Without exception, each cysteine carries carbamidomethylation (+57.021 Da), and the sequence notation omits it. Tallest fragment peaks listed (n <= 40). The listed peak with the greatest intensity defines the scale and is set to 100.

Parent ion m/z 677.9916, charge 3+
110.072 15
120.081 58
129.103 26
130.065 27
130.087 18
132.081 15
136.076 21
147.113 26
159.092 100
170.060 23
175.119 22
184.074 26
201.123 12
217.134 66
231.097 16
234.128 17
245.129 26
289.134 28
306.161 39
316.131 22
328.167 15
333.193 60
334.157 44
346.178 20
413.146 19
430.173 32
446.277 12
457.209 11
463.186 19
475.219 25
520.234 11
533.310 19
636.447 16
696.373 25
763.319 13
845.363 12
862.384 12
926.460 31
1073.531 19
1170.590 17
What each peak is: 147.11 [y1] | 333.19 [y2] | 446.28 [y3] | 533.31 [y4] | 696.37 [y5] | 926.46 [y7] | 1073.53 [y8] | 1170.59 [y9] | 334.16 [b2] | 520.23 [b3] | 763.32 [b5] | 862.38 [b6] | 129.10 [y1-H2O] | 130.09 [y1-NH3] | 845.36 [b6-NH3] | 306.16 [a2] | 201.12 [int. SI] | 217.13 [int. PF-CO] | 231.10 [int. TE] | 245.13 [int. PF] | 316.13 [int. WE] | 328.17 [int. PFT-H2O] | 346.18 [int. PFT] | 430.17 [int. WEN] | 475.22 [int. PFTE] | 120.08 [F immonium] | 136.08 [Y immonium] | 159.09 [W immonium]
Peptide candidates:
1. WFWENVPFTEYSIWK	very high, 99%
PTMs: none | Calculated monoisotopic mass: 2030.9567 Da | Mass error: -1.8 ppm | Backbone bonds with an ion: 11 of 14 | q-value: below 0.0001 | Organism: Neurospora crassa | Measured neutral mass: 2030.953 Da

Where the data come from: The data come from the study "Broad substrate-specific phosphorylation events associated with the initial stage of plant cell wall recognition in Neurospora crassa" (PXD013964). The sample under study is from Neurospora crassa. Sample conditions: strain: FGSC 2489; genotype: wild type; medium: Vogel's salts, pre-grown on 2% sucrose; treatment: D-galacturonic acid + L-rhamnose; dose: 1 mM each; time: 2 minute. Enzymatic digestion was performed using trypsin. For these measurements the instrument was Q Exactive.